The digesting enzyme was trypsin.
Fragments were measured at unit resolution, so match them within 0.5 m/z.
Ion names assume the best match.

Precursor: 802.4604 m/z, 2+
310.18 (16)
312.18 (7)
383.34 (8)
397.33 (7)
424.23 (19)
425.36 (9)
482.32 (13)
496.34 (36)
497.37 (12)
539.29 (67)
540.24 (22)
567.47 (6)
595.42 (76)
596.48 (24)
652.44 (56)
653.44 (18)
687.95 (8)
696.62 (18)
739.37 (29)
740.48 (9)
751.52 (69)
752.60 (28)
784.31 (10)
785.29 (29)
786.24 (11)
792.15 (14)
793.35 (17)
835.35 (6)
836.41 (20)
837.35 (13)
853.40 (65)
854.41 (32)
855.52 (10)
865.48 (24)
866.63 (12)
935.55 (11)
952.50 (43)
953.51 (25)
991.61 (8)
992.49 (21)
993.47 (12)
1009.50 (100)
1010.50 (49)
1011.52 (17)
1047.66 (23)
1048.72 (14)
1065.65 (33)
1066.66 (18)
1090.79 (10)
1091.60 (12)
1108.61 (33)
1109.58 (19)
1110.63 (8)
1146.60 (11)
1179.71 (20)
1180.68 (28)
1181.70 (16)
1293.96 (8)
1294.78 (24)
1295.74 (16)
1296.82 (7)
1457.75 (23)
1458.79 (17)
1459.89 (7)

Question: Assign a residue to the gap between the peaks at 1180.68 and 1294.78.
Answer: They sit 114.10 apart, and that matches asparagine (N) (residue mass 114.04).

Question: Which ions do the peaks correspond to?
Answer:
y2: 310.18
y3: 424.23
y4: 539.29
y6: 739.37
y7: 853.40
y8: 952.50
y9: 1009.50
y10: 1108.61
y11: 1179.71
y13++: 696.62
b3: 312.18
b4: 425.36
b5: 496.34
b6: 595.42
b7: 652.44
b8: 751.52
b9: 865.48
b11: 1065.65
b12: 1180.68
b13: 1294.78
b14: 1457.75
y7-H2O: 835.35
y7-NH3: 836.41
y9-NH3: 992.49
b10-NH3: 935.55
b11-H2O: 1047.66
a4: 397.33
a6: 567.47
precursor-H2O++: 793.35
b5 isotope: 497.37
y4 isotope: 540.24
b6 isotope: 596.48
b7 isotope: 653.44
y6 isotope: 740.48
b8 isotope: 752.60
y7-NH3 isotope: 837.35
y7 isotope: 854.41
b9 isotope: 866.63
y8 isotope: 953.51
y9-NH3 isotope: 993.47
y9 isotope: 1010.50
b11-H2O isotope: 1048.72
b11 isotope: 1066.66
y10 isotope: 1109.58
b12 isotope: 1181.70
b13 isotope: 1295.74
b14 isotope: 1458.79

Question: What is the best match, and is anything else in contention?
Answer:
1) IVVLAVGVNSLDNYK (secure, 99%)

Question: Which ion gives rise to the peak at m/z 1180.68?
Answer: The identity of the m/z 1180.68 peak is b12: the first 12 residues (IVVLAVGVNSLD), charge 1+.

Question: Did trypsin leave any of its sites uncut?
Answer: It has none.

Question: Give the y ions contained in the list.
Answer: y2, y3, y4, y6, y7, y8, y9, y10, y11 and y13.